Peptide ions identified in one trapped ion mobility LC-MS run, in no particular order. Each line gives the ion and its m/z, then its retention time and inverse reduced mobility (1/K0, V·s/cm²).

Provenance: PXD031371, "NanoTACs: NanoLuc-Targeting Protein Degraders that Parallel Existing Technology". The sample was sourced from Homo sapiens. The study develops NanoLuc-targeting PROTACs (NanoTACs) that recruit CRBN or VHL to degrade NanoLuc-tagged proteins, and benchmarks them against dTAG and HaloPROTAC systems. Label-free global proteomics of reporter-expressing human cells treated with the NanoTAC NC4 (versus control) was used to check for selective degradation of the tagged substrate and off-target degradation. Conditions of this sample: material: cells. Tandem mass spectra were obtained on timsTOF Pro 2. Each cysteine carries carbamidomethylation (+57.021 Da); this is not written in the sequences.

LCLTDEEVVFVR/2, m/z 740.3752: 91.4 min, 1/K0 0.983
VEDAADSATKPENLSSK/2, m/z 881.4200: 39.3 min, 1/K0 1.091
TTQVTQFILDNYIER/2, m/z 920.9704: 98.7 min, 1/K0 1.090
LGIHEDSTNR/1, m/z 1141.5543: 14.6 min, 1/K0 1.507
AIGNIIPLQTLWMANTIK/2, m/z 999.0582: 111.1 min, 1/K0 1.169
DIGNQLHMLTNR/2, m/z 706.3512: 70.3 min, 1/K0 0.955
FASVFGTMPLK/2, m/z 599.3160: 89.4 min, 1/K0 0.893
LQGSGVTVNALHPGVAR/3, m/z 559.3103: 55.7 min, 1/K0 0.820
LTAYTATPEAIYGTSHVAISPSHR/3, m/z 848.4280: 73.2 min, 1/K0 1.122
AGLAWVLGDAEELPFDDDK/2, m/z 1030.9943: 109.3 min, 1/K0 1.159
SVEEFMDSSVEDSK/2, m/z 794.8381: 69.3 min, 1/K0 1.002
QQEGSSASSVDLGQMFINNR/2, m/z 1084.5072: 86.7 min, 1/K0 1.173
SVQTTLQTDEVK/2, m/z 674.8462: 48.7 min, 1/K0 0.961
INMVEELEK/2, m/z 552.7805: 68.0 min, 1/K0 0.851
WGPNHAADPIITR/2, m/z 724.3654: 57.0 min, 1/K0 0.963
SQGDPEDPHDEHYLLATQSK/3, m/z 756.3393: 51.1 min, 1/K0 0.890
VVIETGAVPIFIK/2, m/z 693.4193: 94.4 min, 1/K0 0.977
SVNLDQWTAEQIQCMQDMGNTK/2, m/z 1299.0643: 101.5 min, 1/K0 1.305
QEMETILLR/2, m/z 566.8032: 71.3 min, 1/K0 0.890
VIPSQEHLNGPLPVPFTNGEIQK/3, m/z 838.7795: 87.9 min, 1/K0 0.933
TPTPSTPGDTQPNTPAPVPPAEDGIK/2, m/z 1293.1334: 68.0 min, 1/K0 1.282
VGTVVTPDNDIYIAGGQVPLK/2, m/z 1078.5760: 90.4 min, 1/K0 1.202
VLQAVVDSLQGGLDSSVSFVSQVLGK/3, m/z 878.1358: 118.5 min, 1/K0 1.089
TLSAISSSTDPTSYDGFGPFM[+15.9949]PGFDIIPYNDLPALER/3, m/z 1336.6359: 117.4 min, 1/K0 1.138
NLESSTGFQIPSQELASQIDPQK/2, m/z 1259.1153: 95.2 min, 1/K0 1.297
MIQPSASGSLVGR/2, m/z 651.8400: 57.3 min, 1/K0 0.922
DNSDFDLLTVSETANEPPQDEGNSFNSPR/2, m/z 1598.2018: 97.1 min, 1/K0 1.418
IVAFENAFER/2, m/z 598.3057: 76.2 min, 1/K0 0.887
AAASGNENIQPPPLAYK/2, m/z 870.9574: 65.5 min, 1/K0 1.073
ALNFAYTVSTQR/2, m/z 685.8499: 70.4 min, 1/K0 0.990
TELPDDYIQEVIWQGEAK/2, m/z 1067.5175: 104.4 min, 1/K0 1.181
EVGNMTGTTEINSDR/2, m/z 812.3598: 49.2 min, 1/K0 1.026
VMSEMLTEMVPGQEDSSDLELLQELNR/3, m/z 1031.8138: 110.0 min, 1/K0 1.142
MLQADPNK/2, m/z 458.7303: 17.2 min, 1/K0 0.795
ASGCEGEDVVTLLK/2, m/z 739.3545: 75.9 min, 1/K0 0.977
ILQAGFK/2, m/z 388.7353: 44.4 min, 1/K0 0.712
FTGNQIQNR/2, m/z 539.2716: 33.8 min, 1/K0 0.834
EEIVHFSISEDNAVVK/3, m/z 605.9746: 78.7 min, 1/K0 0.829
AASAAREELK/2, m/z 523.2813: 11.7 min, 1/K0 0.851
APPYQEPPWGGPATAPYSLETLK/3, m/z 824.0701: 97.4 min, 1/K0 0.952
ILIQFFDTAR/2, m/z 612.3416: 94.8 min, 1/K0 0.902
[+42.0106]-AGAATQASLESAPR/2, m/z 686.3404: 61.1 min, 1/K0 1.000
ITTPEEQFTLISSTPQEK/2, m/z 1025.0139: 86.1 min, 1/K0 1.189
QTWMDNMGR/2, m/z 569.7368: 57.2 min, 1/K0 0.860
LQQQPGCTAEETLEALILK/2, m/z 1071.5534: 106.9 min, 1/K0 1.228
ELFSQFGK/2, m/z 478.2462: 66.0 min, 1/K0 0.815
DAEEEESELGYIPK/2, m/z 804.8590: 74.9 min, 1/K0 1.037
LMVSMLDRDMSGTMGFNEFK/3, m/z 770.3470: 98.7 min, 1/K0 0.917
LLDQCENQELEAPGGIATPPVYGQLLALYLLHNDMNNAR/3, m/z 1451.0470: 113.7 min, 1/K0 1.230
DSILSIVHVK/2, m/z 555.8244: 78.0 min, 1/K0 0.895
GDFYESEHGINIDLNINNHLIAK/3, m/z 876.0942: 90.4 min, 1/K0 1.071
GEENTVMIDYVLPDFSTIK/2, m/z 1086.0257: 108.4 min, 1/K0 1.197
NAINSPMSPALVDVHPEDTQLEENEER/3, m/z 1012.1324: 85.2 min, 1/K0 1.036
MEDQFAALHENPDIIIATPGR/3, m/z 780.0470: 90.5 min, 1/K0 0.914
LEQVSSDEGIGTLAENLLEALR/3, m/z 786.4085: 116.9 min, 1/K0 0.979
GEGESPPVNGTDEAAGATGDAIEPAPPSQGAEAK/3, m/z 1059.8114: 66.8 min, 1/K0 1.044
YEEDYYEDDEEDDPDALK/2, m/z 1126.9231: 71.5 min, 1/K0 1.182
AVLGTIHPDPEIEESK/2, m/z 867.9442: 63.6 min, 1/K0 1.092
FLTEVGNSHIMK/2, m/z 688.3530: 57.3 min, 1/K0 1.015
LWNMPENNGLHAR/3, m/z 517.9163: 61.0 min, 1/K0 0.799
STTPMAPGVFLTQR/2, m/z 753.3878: 79.4 min, 1/K0 0.989
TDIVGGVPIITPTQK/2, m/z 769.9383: 83.6 min, 1/K0 1.011
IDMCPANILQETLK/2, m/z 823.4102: 99.9 min, 1/K0 1.050
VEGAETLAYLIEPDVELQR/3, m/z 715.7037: 104.5 min, 1/K0 0.961
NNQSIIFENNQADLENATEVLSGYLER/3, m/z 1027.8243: 110.6 min, 1/K0 1.065
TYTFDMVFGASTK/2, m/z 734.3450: 91.9 min, 1/K0 0.990
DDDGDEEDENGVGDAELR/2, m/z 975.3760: 57.1 min, 1/K0 1.056
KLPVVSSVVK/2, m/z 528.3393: 53.0 min, 1/K0 0.849
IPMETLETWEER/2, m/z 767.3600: 86.0 min, 1/K0 1.016